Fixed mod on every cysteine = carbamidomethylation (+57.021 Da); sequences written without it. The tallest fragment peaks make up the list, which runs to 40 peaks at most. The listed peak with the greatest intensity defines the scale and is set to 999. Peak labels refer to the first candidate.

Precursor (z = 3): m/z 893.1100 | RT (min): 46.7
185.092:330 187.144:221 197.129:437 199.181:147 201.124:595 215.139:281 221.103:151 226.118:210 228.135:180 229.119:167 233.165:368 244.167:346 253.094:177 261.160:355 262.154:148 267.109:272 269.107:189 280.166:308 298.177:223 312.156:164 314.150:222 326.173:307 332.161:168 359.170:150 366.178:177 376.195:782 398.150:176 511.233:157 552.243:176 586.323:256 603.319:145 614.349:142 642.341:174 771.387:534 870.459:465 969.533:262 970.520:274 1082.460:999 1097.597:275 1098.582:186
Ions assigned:
a2: 233.165
b2: 261.160
y2: 262.154
internal-PVT-H2O: 280.166
internal-PVT: 298.177
internal-PSF-H2O: 314.150
internal-PSF: 332.161
y3-NH3: 359.170
internal-HEV: 366.178
y3: 376.195
internal-MHE: 398.150
internal-LMHE: 511.233
a5: 614.349
b5: 642.341
b6: 771.387
b7: 870.459
b8: 969.533
y9: 1082.460
b9: 1097.597
Peptide candidates:
#1 FILMHEVVQPVTTVPSFMEDNSR with an M+1 precursor, probability 0.75
#2 FILMHEVVQ(+0.98)PVTTVPSFMEDNSR, probability 0.15

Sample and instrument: The sample comes from Homo sapiens. The study asks whether protein cargo in exosomes stays ubiquitylated, by profiling the proteome and ubiquitylation sites of human urinary exosomes. Exosome proteins were fractionated and analysed as a total proteome. Ubiquitin-remnant peptides were enriched by immunoprecipitation to map ubiquitylation sites and linkage types. Experimental condition: material: urinary exosomes. Enzyme: trypsin. Fragmentation method: HCD.